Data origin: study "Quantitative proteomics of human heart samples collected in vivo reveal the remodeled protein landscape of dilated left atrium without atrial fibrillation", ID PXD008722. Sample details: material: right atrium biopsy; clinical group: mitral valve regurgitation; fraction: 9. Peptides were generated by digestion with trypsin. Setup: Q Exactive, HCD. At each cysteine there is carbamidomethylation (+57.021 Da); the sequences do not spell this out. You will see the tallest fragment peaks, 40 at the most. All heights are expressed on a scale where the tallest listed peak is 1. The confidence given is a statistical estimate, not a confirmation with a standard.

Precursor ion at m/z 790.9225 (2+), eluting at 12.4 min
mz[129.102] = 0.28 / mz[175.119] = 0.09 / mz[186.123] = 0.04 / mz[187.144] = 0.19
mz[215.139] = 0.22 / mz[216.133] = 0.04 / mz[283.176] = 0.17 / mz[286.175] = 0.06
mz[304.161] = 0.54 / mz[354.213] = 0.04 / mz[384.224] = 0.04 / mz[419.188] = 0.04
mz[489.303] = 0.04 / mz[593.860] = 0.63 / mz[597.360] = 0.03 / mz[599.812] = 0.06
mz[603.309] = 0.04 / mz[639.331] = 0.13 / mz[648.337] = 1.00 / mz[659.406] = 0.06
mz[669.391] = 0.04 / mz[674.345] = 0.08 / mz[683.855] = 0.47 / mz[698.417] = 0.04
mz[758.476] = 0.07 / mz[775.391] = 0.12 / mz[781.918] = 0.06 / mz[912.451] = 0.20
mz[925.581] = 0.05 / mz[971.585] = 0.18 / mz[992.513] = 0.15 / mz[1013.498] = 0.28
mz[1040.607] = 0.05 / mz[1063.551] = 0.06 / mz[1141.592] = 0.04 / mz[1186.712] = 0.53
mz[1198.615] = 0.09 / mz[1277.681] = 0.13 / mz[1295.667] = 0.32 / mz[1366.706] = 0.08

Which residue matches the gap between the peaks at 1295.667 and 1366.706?
The gap is 71.039, which matches alanine (A), residue mass 71.037.

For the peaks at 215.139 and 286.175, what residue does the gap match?
Observed 71.036, residue mass 71.037, matched to alanine (A).

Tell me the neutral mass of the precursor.
A neutral mass of 1579.830 Da follows from (m/z − 1.00728) × 2.

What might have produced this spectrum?
TIAPGKTHTAAIDER, probability 99%

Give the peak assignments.
y12^2+: 648.337
y2: 304.161
y13^2+: 683.855
y12: 1295.667
y9: 1013.498
b2: 215.139
y8: 912.451
a2: 187.144
internal-PGK: 283.176
y12-H2O^2+: 639.331
b13: 1277.681
y7: 775.391
y1: 175.119
y11: 1198.615
y13: 1366.706
y6: 674.345
precursor-H2O^2+: 781.918
b3: 286.175
y11^2+: 599.812
y5: 603.309
y10: 1141.592
internal-GK: 186.123
internal-APGK: 354.213
internal-PGKT: 384.224
b7: 669.391
y3: 419.188

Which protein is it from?
Serine/threonine-protein kinase Nek9 (NEK9, Q8TD19), residues 601 to 615.